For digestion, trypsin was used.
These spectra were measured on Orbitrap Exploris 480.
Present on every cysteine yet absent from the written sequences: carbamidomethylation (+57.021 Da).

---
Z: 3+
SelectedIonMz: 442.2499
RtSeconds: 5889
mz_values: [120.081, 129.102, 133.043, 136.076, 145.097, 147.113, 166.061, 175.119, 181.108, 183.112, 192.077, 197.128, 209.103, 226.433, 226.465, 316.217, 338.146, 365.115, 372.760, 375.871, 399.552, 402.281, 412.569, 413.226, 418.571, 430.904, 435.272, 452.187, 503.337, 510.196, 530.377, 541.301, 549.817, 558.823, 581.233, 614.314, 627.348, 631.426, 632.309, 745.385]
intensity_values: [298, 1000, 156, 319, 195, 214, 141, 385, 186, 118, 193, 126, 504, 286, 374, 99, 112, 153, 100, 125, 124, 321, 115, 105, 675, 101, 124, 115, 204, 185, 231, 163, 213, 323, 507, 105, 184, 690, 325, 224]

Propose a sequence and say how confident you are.
1) AHENEITKVRK: 99%

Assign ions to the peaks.
129.102 y1-18, 631.426 y5, 418.571 y10^3, 581.233 b5, 209.103 b2, 558.823 y9^2, 402.281 y3, 530.377 y4, 147.113 y1, 549.817 y9-18^2, 181.108 a2, 510.196 internal HENE, 627.348 y10^2, 452.187 b4, 338.146 b3, 372.760 y6^2, 316.217 y5^2